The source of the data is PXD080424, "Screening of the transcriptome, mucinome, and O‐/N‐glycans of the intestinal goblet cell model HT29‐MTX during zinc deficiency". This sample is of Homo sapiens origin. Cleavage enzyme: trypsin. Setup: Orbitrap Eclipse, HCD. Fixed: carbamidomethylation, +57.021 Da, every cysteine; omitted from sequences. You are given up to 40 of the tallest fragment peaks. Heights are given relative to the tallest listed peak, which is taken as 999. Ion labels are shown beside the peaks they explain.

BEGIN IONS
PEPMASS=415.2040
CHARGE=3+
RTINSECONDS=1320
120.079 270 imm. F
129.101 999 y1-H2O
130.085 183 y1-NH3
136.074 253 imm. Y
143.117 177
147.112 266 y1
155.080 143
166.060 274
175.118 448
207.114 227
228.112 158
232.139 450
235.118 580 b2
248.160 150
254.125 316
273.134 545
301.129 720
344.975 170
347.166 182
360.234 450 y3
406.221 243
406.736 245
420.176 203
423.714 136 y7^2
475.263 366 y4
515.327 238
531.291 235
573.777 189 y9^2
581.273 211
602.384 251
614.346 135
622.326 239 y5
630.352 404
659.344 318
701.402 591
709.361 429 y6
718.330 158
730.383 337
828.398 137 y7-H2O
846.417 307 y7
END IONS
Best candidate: PHYHSFDGRK
Probability correct: 0.99
Could also be: none
Modified residues: none | Elemental formula: C56H78N18O15 | Calculated mass: 1242.5894 Da | Precursor mass error: +0.6 ppm | Matched intensity: 39% | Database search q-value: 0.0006 | Source protein: IgGFc-binding protein (FCGBP, Q9Y6R7) | Organism: Homo sapiens